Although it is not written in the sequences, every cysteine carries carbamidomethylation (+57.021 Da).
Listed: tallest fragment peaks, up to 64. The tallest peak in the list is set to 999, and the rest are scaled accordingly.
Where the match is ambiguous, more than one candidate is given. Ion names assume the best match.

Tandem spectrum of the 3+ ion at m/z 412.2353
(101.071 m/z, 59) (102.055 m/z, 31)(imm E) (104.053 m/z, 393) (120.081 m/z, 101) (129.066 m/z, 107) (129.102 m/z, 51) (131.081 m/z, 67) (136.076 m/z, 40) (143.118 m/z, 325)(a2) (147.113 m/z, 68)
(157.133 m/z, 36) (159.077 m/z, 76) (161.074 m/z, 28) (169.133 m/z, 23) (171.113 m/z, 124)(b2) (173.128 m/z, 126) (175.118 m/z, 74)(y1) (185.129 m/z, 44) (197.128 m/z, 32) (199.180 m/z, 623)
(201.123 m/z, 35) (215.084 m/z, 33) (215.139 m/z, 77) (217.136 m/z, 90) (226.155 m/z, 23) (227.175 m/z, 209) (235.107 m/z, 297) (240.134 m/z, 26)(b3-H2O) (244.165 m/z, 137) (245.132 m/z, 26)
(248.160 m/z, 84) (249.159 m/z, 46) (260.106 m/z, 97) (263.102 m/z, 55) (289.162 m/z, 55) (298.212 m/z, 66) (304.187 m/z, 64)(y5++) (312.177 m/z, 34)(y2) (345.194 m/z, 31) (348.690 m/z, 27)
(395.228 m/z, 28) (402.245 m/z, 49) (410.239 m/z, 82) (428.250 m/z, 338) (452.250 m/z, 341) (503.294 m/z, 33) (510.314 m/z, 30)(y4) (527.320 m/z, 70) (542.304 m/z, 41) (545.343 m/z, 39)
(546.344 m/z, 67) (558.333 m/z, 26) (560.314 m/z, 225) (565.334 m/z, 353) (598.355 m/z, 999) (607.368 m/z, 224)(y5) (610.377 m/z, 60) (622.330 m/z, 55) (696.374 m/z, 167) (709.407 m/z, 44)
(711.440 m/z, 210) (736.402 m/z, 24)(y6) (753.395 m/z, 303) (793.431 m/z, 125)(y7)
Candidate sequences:
  GLSALGEPVVHR: very likely
Modified residues: none | Elemental formula: C54H91N17O16 | Monoisotopic mass: 1233.6830 Da | Bonds covered: 7 of 11 | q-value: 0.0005 | Precursor neutral mass: 1233.684 Da | Order not fixed by the main ion series: G1-L2, S3-L5
Apparently also in the isolation window: AGMIGFTK, charge 2, m/z 412.72; its peaks: 129.07 is b2; 147.11 is y1; 248.16 is y2; 260.11 is b3; 395.23 is y3; 452.25 is y4; 565.33 is y5; 696.37 is y6; 753.40 is y7

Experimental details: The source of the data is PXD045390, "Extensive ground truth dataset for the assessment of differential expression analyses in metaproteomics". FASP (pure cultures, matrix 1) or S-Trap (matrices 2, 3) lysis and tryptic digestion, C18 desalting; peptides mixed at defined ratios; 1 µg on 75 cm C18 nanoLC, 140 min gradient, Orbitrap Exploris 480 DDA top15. The peptides result from digestion with trypsin. Spectra were recorded on Orbitrap Exploris 480 using HCD fragmentation.